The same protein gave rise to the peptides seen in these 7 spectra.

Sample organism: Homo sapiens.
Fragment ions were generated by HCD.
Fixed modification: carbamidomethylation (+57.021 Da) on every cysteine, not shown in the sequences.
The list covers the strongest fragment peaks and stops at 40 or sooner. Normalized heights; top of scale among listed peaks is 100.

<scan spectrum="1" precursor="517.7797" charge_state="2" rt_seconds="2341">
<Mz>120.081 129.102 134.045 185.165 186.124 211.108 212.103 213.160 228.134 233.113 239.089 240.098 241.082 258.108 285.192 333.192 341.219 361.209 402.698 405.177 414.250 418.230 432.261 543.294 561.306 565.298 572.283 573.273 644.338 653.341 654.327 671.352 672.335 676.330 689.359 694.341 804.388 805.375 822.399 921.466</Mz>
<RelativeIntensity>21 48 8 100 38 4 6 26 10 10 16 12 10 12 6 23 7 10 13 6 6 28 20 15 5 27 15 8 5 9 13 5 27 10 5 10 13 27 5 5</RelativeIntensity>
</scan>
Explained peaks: 134.05 y1, 233.11 y2, 361.21 y3, 418.23 y4, 565.30 y5, 694.34 y6, 822.40 y7, 921.47 y8, 213.16 b2, 341.22 b3, 676.33 y6-H2O, 804.39 y7-H2O, 805.38 y7-NH3, 402.70 y7-H2O++, 185.17 a2, 186.12 int. GK, 228.13 int. VQ, 240.10 int. QE-H2O, 258.11 int. QE, 285.19 int. GKV, 333.19 int. FGK, 405.18 int. QEF, 432.26 int. FGKV, 120.08 imm F
Candidate sequences: {"IVQEFGKVD": "99%"}

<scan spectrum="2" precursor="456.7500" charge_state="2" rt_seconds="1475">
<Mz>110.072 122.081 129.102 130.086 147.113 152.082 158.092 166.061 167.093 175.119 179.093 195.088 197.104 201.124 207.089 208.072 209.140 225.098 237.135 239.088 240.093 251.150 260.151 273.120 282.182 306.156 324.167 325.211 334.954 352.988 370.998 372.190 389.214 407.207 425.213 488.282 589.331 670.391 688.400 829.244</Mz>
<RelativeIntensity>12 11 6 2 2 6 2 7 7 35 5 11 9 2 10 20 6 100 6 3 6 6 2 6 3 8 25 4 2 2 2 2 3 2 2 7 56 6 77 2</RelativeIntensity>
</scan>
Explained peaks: 175.12 y1, 389.21 y3, 488.28 y4, 589.33 y5, 688.40 y6, 225.10 b2, 324.17 b3, 425.21 b4, 158.09 y1-NH3, 273.12 y2-NH3, 372.19 y3-NH3, 670.39 y6-H2O, 207.09 b2-H2O, 306.16 b3-H2O, 407.21 b4-H2O, 197.10 a2, 201.12 int. VT, 209.14 int. HV-CO, 237.14 int. HV, 110.07 imm H
Candidate sequences: {"SHVTVVDR": "99%"}

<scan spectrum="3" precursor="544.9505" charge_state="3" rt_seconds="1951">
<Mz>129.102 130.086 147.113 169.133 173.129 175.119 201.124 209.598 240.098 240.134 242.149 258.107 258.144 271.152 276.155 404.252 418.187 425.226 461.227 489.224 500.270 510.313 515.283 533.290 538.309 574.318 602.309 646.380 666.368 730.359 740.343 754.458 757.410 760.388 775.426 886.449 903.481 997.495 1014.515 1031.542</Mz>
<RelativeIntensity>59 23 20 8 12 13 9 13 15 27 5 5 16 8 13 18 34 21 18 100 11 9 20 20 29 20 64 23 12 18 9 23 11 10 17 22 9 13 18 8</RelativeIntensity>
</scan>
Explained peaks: 147.11 y1, 276.16 y2, 404.25 y3, 533.29 y4, 646.38 y5, 775.43 y6, 903.48 y7, 1031.54 y8, 271.15 b2, 418.19 b3, 209.60 b3++, 489.22 b4, 602.31 b5, 129.10 y1-H2O, 130.09 y1-NH3, 258.14 y2-H2O, 515.28 y4-H2O, 757.41 y6-H2O, 886.45 y7-NH3, 1014.52 y8-NH3, 425.23 b4-CH4SO, 538.31 b5-CH4SO, 666.37 b6-CH4SO, 461.23 a4, 574.32 a5, 240.10 int. QE-H2O, 242.15 int. IQ, 258.11 int. QE, 500.27 int. ELEK
Candidate sequences: {"RNM[Oxidation]AIQQELEKEK": "99%"}

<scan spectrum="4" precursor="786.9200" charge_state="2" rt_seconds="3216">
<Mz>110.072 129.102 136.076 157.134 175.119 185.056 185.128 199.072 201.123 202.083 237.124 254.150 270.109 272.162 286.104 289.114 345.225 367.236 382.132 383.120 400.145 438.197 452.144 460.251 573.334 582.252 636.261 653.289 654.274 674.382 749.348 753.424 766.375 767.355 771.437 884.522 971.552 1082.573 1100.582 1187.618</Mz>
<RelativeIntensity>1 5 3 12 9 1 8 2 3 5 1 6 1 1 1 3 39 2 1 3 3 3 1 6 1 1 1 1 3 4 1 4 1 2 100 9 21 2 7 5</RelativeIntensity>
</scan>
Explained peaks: 175.12 y1, 345.23 y3, 460.25 y4, 573.33 y5, 674.38 y6, 771.44 y7, 884.52 y8, 971.55 y9, 1100.58 y10, 1187.62 y11, 185.13 b2, 272.16 b3, 753.42 y7-H2O, 1082.57 y10-H2O, 254.15 b3-H2O, 157.13 a2, 201.12 int. LS, 202.08 int. SN, 289.11 int. SNS
Candidate sequences: {"ALSNSESIPTIDGLR": "90%"}

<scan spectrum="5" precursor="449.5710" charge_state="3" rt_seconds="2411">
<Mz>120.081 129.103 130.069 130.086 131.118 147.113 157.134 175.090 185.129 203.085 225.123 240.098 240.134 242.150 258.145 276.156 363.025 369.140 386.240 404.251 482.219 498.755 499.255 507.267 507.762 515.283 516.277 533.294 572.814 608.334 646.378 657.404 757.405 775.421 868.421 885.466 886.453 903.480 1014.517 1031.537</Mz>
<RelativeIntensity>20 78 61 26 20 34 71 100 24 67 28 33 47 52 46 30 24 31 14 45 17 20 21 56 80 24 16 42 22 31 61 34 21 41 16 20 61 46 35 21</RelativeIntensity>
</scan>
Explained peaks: 147.11 y1, 276.16 y2, 404.25 y3, 533.29 y4, 646.38 y5, 775.42 y6, 903.48 y7, 1031.54 y8, 516.28 y8++, 572.81 y9++, 608.33 y10++, 203.09 b2, 129.10 y1-H2O, 130.09 y1-NH3, 258.15 y2-H2O, 130.07 y2-NH3++, 386.24 y3-H2O, 515.28 y4-H2O, 757.41 y6-H2O, 885.47 y7-H2O, 886.45 y7-NH3, 1014.52 y8-NH3, 507.27 y8-H2O++, 507.76 y8-NH3++, 175.09 a2, 157.13 int. AI-CO, 185.13 int. AI, 242.15 int. IQ, 499.26 int. IQQE
Candidate sequences: {"MAIQQELEKEK": "99%"}

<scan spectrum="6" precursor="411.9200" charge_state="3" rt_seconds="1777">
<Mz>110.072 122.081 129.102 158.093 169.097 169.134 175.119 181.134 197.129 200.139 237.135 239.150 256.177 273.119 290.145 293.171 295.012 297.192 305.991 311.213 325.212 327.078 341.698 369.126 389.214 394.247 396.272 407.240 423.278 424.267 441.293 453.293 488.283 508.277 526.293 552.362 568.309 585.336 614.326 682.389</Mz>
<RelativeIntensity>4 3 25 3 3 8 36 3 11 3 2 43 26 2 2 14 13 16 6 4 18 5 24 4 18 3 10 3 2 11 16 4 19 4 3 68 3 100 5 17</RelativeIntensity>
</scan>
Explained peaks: 175.12 y1, 290.15 y2, 389.21 y3, 488.28 y4, 585.34 y5, 293.17 y5++, 682.39 y6, 341.70 y6++, 256.18 b2, 424.27 b4, 552.36 b5, 325.21 b6++, 158.09 y1-NH3, 273.12 y2-NH3, 568.31 y5-NH3, 239.15 b2-NH3, 407.24 b4-NH3, 396.27 a4, 169.10 int. PA, 169.13 int. PV-CO, 197.13 int. PV, 200.14 int. AK, 297.19 int. PAK, 394.25 int. PAKP, 453.29 int. RPAK, 508.28 int. PPVVD
Candidate sequences: {"VRPAKPPVVDR": "99%"}

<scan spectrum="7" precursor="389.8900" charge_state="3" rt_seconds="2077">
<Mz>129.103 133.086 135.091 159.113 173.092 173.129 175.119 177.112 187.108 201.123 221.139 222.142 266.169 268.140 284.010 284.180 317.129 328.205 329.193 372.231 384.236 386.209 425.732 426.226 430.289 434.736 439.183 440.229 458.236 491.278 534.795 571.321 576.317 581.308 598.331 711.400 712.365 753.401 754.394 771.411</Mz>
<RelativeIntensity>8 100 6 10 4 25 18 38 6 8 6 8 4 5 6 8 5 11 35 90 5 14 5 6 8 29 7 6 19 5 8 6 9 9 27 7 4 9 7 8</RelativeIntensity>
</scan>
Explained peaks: 175.12 y1, 430.29 y3, 771.41 y6, 386.21 y6++, 434.74 y7++, 491.28 y8++, 534.80 y9++, 187.11 b2, 753.40 y6-H2O, 425.73 y7-H2O++, 426.23 y7-NH3++, 159.11 a2, 439.18 int. PPED
Candidate sequences: {"VSLPPEDRVR": "90%"}

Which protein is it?
STAM-binding protein (STAMBP, O95630).

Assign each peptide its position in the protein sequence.
VSLPPEDRVR (7-16), RNMAIQQELEKEK (134-146), MAIQQELEKEK (136-146), IVQEFGKVD (181-189), VRPAKPPVVDR (225-235), ALSNSESIPTIDGLR (241-255), SHVTVVDR (409-416).

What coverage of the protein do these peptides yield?
66 of 424 residues, which is 16%.